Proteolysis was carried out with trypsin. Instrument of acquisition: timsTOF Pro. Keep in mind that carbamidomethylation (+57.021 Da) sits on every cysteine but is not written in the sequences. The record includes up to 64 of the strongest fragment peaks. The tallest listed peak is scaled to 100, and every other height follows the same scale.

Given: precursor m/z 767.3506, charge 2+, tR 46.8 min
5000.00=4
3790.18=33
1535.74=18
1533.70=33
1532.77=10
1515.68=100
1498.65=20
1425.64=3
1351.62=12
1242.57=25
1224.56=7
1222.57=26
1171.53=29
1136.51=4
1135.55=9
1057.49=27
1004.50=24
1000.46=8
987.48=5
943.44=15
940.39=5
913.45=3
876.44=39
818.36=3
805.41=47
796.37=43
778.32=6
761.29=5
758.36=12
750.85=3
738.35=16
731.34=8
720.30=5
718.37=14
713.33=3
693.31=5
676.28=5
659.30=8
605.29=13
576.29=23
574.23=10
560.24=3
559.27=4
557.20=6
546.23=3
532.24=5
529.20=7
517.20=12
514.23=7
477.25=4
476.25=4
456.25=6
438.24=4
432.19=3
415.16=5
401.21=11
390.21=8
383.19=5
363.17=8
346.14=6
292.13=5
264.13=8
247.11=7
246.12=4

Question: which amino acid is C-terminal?
Arginine (R).

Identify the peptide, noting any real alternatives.
#1 QFSNGGFGYWTNR - 99%

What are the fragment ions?
390.21 y3 | 576.29 y4 | 796.37 y6 | 943.44 y7 | 1000.46 y8 | 1057.49 y9 | 1171.53 y10 | 363.17 b3 | 559.27 y4-NH3 | 346.14 b3-NH3 | 517.20 b5-NH3 | 574.23 b6-NH3 | 778.32 b8-NH3 | 940.39 b9-H2O | 1533.70 precursor

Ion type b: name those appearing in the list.
b3.

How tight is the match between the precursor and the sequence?
Compared with the calculated m/z (767.3471), the error amounts to +4.5 ppm.

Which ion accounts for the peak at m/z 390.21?
Ion y3 is the peak at m/z 390.21: the last 3 residues (TNR), charge 1+.